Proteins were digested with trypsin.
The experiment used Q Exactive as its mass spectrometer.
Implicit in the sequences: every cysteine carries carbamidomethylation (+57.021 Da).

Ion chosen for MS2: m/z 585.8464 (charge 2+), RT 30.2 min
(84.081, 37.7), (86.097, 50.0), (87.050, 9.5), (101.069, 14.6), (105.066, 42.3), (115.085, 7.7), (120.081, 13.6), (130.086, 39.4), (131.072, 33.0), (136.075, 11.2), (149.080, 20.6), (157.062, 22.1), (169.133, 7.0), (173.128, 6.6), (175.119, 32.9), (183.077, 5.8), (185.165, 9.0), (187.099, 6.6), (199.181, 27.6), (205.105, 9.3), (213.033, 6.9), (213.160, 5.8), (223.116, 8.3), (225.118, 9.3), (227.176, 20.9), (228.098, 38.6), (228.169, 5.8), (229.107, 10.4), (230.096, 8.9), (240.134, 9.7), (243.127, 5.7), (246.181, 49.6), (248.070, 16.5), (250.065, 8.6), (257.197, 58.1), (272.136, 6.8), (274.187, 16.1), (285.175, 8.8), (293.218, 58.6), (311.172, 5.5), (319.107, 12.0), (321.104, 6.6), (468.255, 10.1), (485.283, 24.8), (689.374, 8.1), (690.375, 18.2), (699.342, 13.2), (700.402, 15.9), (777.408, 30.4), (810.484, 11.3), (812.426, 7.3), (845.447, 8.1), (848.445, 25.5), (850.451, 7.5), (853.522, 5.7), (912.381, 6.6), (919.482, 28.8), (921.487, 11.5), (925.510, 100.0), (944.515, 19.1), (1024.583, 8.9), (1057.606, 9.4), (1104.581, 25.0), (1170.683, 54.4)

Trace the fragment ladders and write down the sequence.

Precursor at m/z 585.8464 and 2+, hence neutral mass 1169.678 Da.

y ions: C-terminus first, starting mass water plus a proton (19.018):
y2 246.181: +227.163 = a mass that would fit K + V
y? 845.447: +599.266 = a gap, left open
y? 944.515: +99.068 = V
y? 1057.606: +113.091 = L/I
From the final y ion to the full peptide (MH+): 113.08 = L/I

Start at 1.007 (a proton) and follow the b series from the N-terminus:
b2 227.176: +226.169 = maybe L/I + L/I
b? 810.484: +583.308 = a gap, left open
b? 925.510: +115.026 = D
b? 1024.583: +99.073 = V
What remains between the final b ion and the whole peptide (MH+, less water)? 128.09 = K

Given the precursor mass, the b ion at 810.484 and the y ion at 845.447 break bonds that are 484.24 apart: a gap, left open

Combined: LLV[484.24]DVK. These steps give only the mass of each gap. L is written for L/I.

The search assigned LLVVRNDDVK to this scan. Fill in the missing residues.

VRND accounts for the 484.24 gap (calc. 484.239).
Its calculated mass is 1169.677 Da, and the precursor gives 1169.678.

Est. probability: 99%
Assignments:
* 246.181 = y2
* 845.447 = y7
* 944.515 = y8
* 1057.606 = y9
* 227.176 = b2
* 810.484 = b7
* 925.510 = b8
* 1024.583 = b9
* 130.086 = y1-NH3
* 228.169 = y2-H2O
* 199.181 = a2
* 1170.683 = precursor
* 84.081 = K-NH3 immonium
* 86.097 = L/I immonium